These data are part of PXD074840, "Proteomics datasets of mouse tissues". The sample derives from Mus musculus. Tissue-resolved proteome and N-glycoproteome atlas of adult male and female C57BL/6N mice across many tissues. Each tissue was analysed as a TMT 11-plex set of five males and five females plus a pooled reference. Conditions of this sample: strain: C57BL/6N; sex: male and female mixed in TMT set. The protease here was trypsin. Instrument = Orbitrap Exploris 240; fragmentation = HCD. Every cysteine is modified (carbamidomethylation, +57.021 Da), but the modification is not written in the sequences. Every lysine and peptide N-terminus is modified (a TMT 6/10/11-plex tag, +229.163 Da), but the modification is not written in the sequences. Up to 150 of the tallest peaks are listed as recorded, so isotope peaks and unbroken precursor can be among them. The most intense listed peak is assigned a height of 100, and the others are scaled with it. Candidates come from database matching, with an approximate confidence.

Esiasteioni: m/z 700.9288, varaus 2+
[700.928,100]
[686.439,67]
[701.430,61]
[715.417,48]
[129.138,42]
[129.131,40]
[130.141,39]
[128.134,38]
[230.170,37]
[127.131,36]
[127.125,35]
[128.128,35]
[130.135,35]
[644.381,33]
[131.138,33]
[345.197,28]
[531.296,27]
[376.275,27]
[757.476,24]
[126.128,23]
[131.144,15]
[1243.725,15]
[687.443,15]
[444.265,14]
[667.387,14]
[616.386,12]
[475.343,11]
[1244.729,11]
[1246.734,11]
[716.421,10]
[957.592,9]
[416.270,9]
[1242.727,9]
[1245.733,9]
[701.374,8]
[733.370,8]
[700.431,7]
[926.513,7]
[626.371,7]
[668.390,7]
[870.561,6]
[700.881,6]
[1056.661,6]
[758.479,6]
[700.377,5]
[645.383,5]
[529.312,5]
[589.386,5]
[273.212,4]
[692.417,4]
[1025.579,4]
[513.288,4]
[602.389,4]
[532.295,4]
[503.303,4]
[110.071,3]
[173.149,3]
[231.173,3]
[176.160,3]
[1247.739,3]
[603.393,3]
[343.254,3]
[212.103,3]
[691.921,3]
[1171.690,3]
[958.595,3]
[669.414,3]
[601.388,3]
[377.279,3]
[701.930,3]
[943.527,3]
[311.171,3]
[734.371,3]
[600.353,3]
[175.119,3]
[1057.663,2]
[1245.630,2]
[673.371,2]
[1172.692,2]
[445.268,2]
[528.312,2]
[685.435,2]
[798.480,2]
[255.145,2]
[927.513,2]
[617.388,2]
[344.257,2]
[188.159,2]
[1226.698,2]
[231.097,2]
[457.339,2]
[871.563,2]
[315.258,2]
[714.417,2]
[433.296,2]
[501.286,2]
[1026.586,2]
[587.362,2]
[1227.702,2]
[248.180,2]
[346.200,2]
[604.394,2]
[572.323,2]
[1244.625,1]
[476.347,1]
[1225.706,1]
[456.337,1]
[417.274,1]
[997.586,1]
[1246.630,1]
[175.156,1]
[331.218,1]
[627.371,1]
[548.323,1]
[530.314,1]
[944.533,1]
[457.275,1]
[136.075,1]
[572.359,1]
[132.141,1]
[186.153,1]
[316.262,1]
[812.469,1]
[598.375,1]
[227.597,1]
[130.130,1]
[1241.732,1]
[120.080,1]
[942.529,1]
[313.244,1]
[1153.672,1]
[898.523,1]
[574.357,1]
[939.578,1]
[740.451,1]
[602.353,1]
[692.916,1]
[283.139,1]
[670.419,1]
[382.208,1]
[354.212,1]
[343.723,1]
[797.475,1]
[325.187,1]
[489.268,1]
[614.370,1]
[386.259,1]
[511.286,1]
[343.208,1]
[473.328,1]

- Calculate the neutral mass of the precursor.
  Neutral mass = 2 × (m/z − 1.00728) = 1399.843 Da.

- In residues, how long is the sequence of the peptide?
  It has 9 residues.

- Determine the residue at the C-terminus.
  Lysine, symbol K.

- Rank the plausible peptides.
  DVSLAPNVK, 99%

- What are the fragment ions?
  y_1 376.275, y_2 475.343, y_3 589.386, y_4 686.439, y_4^2 343.723, y_5 757.476, y_6 870.561, y_7 957.592, y_8 1056.661, b_1 345.197, b_2 444.265, b_3 531.296, b_4 644.381, b_5 715.417, b_6 812.469, b_7 926.513, b_8 1025.579, y_3-NH3 572.359, y_4-NH3 669.414, y_5-NH3 740.451, y_7-H2O 939.578, b_3-H2O 513.288, b_4-H2O 626.371, a_2 416.270, a_3 503.303, a_4 616.386, a_7 898.523, a_8 997.586, p-H2O^2 691.921, p-NH3^2 692.417, p^2 700.928, PN internal 212.103, APN internal 283.139, PNV internal 311.171, APNV internal 382.208, cleaved tag 230.170, tag reporter 126.128, tag reporter 127.125, tag reporter 127.131, tag reporter 128.128, tag reporter 128.134, tag reporter 129.131, tag reporter 129.138, tag reporter 130.130, tag reporter 130.135, tag reporter 130.141, tag reporter 131.138, tag reporter 131.144, tag reporter 13C 132.141, cleaved tag 13C 231.173, b_1 13C 346.200, y_1 13C 377.279, a_2 13C 417.274, b_2 13C 445.268, y_2 13C 476.347, b_3 13C 532.295, a_4 13C 617.388, b_4-H2O 13C 627.371, b_4 13C 645.383, y_4-NH3 13C 670.419, y_4 13C 687.443, p-NH3^2 13C 692.916, p^2 13C 701.430, p^2 13C2 701.930, b_5 13C 716.421, y_5 13C 758.479, y_6 13C 871.563, b_7 13C 927.513, y_7 13C 958.595, b_8 13C 1026.586, y_8 13C 1057.663

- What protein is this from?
  UDP-glucuronosyltransferase 3A1 (Ugt3a1, Q3UP75), residues 339 to 347; the same sequence is also encoded elsewhere (other genes: 1).

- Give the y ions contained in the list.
  y1, y2, y3, y4, y5, y6, y7 and y8.

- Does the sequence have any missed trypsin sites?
  No.